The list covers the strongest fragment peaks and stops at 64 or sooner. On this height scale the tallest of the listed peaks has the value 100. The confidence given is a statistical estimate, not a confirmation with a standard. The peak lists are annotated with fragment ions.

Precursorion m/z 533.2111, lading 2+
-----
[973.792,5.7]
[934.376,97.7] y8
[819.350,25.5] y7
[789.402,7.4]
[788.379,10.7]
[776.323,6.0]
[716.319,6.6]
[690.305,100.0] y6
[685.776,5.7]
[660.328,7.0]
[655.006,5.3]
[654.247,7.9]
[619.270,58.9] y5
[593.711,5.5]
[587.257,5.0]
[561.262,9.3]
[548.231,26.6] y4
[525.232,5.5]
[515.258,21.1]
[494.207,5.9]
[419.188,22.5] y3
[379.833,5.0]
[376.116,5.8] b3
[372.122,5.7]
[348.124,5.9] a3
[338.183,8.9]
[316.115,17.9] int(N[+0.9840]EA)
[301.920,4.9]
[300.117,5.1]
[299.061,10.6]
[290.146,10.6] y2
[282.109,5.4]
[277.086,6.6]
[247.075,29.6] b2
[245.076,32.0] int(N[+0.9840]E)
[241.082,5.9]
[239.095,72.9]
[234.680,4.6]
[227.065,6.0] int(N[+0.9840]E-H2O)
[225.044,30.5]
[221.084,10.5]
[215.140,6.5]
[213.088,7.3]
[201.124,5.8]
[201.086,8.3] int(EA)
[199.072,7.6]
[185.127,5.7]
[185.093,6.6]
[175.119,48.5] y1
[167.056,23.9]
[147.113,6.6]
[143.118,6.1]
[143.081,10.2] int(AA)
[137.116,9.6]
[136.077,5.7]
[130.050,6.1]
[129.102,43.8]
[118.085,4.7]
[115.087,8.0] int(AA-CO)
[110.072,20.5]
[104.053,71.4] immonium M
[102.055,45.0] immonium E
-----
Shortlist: {"MN[+0.9840]EAAEEDR": "firm"}
Elemental formula: C40H64N12O20S
Precursor mass error: -0.4 ppm
Share of listed intensity explained: 58%
Organism: Homo sapiens
Stretches of unproven order: none

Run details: The sample derives from Homo sapiens. Sample details: material: prostate tissue, formalin-fixed paraffin-embedded; method: Super-SILAC spike-in standard, SAX fractionation, Q Exactive; extract: whole cell protein extract, FASP digest. The digesting enzyme was trypsin. How were the ions fragmented? By HCD.